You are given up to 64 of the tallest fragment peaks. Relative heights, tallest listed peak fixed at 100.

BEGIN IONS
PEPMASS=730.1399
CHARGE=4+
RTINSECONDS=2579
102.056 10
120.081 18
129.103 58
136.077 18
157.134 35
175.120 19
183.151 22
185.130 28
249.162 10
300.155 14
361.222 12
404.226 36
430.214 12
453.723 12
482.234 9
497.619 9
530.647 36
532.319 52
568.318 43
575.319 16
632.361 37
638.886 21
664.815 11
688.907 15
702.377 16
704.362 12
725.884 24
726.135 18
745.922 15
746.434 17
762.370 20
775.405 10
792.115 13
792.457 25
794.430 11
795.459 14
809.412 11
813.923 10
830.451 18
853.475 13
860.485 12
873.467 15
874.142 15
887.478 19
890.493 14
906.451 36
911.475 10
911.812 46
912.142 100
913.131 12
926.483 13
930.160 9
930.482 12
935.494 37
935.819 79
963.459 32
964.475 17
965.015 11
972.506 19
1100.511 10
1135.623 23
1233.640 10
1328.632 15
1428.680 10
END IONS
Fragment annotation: y1 at 175.120, y4 at 404.226, y5 at 532.319, y8 at 860.485, y11 at 1135.623, y11++ at 568.318, y12++ at 632.361, y13++ at 688.907, y14++ at 745.922, y14+++ at 497.619, y15++ at 795.459, y15+++ at 530.647, y21+++ at 792.115, y22+++ at 830.451, y23+++ at 873.467, y24+++ at 911.812, y25+++ at 935.494, b2 at 185.130, b3 at 300.155, b9 at 1100.511, b11 at 1328.632, b11++ at 664.815, b13-H2O++ at 762.370, b16-H2O++ at 911.475, a2 at 157.134, precursor-NH3++++ at 725.884, imm. E at 102.056, imm. F at 120.081, precursor-NH3++++ 13C at 726.135, y21+++ 13C at 792.457, y24+++ 13C at 912.142
Match: LADEDWDRVLDVNLKGAFNTIKAASR (confidence 99%)
PTMs: none | Monoisotopic mass: 2916.5094 Da | Precursor mass error: +7.2 ppm | Share of listed intensity explained: 56% | Backbone bonds with an ion: 15 of 25 | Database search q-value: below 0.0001 | Neutral mass: 2916.530 Da | Residues the ladder does not order: W6-V9, L10-D11, G16-F18, N19-I21, A23-S25

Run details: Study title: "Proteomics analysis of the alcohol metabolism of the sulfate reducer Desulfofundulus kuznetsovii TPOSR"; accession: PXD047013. The sample was prepared from Desulfofundulus sp. TPOSR. Experimental condition: strain: TPOSR (DSM 110707); genome: GCF_011393055.1; material: cells; treatment: lactate (20 mM) as electron donor; time: mid-exponential phase. Protease for the digest: trypsin. Acquisition details: instrument Orbitrap Exploris 480, fragmentation HCD.